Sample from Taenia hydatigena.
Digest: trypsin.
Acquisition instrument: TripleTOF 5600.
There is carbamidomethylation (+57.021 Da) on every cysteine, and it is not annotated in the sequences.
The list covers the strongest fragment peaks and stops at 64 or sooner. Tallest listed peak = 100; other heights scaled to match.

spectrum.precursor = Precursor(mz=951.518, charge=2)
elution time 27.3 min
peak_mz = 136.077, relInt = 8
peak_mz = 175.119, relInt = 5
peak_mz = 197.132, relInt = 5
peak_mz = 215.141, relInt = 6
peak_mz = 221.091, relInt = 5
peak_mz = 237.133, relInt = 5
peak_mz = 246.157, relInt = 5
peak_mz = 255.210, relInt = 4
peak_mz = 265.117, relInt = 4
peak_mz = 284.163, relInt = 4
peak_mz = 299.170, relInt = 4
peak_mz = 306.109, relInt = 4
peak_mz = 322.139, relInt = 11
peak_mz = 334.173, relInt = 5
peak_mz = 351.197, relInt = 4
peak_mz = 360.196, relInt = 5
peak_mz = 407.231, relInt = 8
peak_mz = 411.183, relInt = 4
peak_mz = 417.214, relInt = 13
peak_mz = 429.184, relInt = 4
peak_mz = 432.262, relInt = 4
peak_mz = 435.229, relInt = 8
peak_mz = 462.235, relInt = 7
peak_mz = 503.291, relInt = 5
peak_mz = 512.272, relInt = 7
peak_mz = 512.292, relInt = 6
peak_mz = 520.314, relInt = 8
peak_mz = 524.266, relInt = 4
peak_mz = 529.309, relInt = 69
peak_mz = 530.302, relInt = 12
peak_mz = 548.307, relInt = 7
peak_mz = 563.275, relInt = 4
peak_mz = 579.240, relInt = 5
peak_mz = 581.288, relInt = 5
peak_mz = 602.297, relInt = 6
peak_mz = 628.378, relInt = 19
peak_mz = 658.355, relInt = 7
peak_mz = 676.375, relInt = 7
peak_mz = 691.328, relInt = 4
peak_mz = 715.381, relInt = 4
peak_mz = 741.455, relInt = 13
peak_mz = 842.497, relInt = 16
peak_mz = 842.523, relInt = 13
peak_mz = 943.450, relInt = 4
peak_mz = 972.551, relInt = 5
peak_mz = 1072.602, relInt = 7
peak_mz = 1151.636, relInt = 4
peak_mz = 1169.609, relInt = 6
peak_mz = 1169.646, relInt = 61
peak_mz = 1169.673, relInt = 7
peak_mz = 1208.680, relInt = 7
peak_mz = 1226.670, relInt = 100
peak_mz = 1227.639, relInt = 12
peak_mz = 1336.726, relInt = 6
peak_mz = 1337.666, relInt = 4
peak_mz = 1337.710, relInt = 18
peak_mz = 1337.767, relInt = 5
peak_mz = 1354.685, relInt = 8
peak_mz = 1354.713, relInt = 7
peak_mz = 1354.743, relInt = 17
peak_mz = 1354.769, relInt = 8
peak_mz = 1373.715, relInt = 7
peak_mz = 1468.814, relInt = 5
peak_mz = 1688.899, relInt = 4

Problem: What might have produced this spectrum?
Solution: LTYGLQGPTETIVPSVAR
Reliability: secure

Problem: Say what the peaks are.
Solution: 1226.670 y12, 529.309 y5, 1169.646 y11, 628.378 y6, 1337.710 y13-NH3, 1354.743 y13, 842.497 y8, 741.455 y7, 417.214 b4-H2O, 530.302 b5-H2O, 322.139 int TYG, 435.229 b4, 407.231 a4, 520.314 a5, 136.077 immonium Y, 1208.680 y12-H2O, 548.307 b5, 1373.715 b13, 462.235 int YGLQ, 658.355 b6-H2O, 676.375 b6, 1072.602 y10, 215.141 b2, 512.292 y5-NH3, 1336.726 y13-H2O, 360.196 b3-H2O, 221.091 int YG, 197.132 b2-H2O, 246.157 y2, 175.119 y1, 265.117 int TY, 299.170 int GLQ, 284.163 int VPS, 715.381 b7-H2O, 1151.636 y11-H2O, 432.262 y4

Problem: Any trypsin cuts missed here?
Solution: None.